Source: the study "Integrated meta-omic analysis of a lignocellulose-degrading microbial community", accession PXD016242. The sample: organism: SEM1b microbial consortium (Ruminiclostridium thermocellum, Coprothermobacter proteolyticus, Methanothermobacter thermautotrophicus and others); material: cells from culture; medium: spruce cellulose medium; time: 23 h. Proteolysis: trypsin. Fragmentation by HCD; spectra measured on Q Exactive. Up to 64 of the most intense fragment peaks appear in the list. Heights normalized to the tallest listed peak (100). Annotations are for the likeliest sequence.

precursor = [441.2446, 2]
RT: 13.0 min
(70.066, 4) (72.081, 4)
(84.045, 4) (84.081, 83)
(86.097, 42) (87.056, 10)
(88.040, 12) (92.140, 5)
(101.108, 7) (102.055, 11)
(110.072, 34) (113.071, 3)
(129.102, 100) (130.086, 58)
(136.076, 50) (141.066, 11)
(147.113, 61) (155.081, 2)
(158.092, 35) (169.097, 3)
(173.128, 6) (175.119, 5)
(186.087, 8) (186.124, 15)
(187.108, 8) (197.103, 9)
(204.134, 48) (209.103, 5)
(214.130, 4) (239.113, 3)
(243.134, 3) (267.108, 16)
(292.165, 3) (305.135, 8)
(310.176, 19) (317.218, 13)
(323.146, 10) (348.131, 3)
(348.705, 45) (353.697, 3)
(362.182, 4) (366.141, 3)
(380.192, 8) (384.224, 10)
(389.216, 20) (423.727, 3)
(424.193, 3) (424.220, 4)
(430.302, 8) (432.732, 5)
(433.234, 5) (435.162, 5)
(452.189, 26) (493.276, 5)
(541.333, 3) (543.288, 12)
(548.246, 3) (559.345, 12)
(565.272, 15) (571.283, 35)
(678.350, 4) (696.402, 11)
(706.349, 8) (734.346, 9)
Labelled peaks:
y1 147.113
y2 204.134
y3 317.218
y4 430.302
y5 559.345
y6 696.402
y6++ 348.705
y7++ 384.224
b2 186.087
b3 323.146
b4 452.189
b5 565.272
b6 678.350
y1-H2O 129.102
y1-NH3 130.086
y2-H2O 186.124
y2-NH3 187.108
y5-H2O 541.333
b3-H2O 305.135
b4-NH3 435.162
b5-NH3 548.246
a1 87.056
a2 158.092
a4 424.193
precursor-NH3++ 432.732
int. AH 209.103
int. HE-CO 239.113
int. EI 243.134
int. HE 267.108
int. HEI-H2O 362.182
int. HEI 380.192
int. HEII 493.276
imm. E-H2O 84.045
imm. K-NH3 84.081
imm. L/I 86.097
imm. K 101.108
imm. E 102.055
imm. H 110.072
precursor-NH3++ isotope 433.234
Best candidate: NAHEIIGK (prob. 99%)
Chemical formula: C38H64N12O12 | Calculated monoisotopic mass: 880.4767 Da | Intensity explained: 76% | Cleavages seen: 7 of 7 | Source protein: Argininosuccinate lyase (argH, A3DBU0)